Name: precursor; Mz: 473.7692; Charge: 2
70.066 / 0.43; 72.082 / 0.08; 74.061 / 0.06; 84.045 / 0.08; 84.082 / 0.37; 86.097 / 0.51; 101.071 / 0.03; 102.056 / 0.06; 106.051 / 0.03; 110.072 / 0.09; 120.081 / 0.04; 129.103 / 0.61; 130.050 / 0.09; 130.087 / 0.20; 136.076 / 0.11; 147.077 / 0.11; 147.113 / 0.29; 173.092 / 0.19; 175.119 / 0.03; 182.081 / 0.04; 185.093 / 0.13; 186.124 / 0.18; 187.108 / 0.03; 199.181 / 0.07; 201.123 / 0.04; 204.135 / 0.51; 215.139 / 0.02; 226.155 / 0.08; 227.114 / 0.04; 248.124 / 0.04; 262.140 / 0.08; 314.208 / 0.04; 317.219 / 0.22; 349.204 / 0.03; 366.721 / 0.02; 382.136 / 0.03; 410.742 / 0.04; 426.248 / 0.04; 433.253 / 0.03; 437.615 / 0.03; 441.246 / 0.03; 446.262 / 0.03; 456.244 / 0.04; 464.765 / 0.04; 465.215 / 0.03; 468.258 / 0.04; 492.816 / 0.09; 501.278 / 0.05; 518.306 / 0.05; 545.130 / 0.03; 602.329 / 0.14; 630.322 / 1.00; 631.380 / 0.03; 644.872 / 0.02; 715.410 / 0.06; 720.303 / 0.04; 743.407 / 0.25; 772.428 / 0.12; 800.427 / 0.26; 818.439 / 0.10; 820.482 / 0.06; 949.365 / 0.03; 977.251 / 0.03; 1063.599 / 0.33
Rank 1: SRTGVELGK
Match confidence: near certain
Theoretical neutral mass: 945.5243 Da
Precursor error: -0.5 ppm
Explained intensity: 64%
Species: Homo sapiens
Neutral mass: 945.524 Da
Fragment ions: 147.11 [y1]; 204.14 [y2]; 317.22 [y3]; 446.26 [y4]; 501.28 [b5]; 630.32 [b6]; 743.41 [b7]; 800.43 [b8]; 129.10 [y1-H2O]; 130.09 [y1-NH3]; 186.12 [y2-H2O]; 187.11 [y2-NH3]; 227.11 [b2-NH3]; 602.33 [a6]; 715.41 [a7]; 772.43 [a8]; 464.77 [precursor-H2O²⁺]; 72.08 [Imm-V]; 74.06 [Imm-T]; 84.05 [Imm-E-H2O]; 84.08 [Imm-K-NH3]; 86.10 [Imm-L/I]; 102.06 [Imm-E]

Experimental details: In terms of species, the sample is from Homo sapiens. The sample: material: lung tumor tissue; clinical group: non-small cell lung carcinoma; extract: MHC class I immunoprecipitation (W6/32), eluted peptides. Proteolytic digestion was not part of the sample preparation. Acquisition instrument: orbitrap.